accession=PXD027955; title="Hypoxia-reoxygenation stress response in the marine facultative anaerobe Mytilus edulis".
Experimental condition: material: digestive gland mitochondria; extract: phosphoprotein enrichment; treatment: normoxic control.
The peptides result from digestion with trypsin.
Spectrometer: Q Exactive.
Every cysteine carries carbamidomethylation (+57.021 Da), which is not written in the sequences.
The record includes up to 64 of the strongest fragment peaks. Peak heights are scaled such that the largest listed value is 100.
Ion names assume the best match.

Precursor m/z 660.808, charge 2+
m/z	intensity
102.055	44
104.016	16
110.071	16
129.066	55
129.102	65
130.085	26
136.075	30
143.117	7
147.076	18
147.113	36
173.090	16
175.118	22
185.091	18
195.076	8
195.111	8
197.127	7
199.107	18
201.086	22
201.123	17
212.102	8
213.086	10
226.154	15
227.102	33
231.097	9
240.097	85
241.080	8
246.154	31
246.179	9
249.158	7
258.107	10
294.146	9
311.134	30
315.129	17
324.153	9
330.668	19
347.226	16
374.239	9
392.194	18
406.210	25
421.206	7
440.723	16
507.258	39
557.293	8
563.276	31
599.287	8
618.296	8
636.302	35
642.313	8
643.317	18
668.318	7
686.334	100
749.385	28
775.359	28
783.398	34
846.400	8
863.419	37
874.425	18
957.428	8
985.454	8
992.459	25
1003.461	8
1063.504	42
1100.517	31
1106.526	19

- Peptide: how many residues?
  Length: 11 residues.

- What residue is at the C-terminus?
  That is lysine (K).

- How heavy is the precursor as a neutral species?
  M = (m/z − 1.00728) × 2 = 1319.601 Da.

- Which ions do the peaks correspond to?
  * 102.06 = a1
* 129.10 = y1-H2O
* 130.09 = y1-NH3
* 147.11 = y1
* 240.10 = b2-H2O
* 241.08 = b2-NH3
* 246.18 = y2
* 258.11 = b2
* 311.13 = b3-H2O
* 315.13 = int AEN
* 406.21 = y3
* 507.26 = y4
* 618.30 = y5-H2O
* 636.30 = y5
* 749.39 = y6
* 846.40 = y7-NH3
* 863.42 = y7
* 992.46 = y8
* 1063.50 = y9

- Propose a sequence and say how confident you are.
  EQAENLETCVK, very high

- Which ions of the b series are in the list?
  b2.

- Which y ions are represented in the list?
  y1, y2, y3, y4, y5, y6, y7, y8 and y9.

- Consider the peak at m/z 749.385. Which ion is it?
  m/z 749.385 is labelled y6, which refers to the last 6 residues (LETCVK), charge 1+.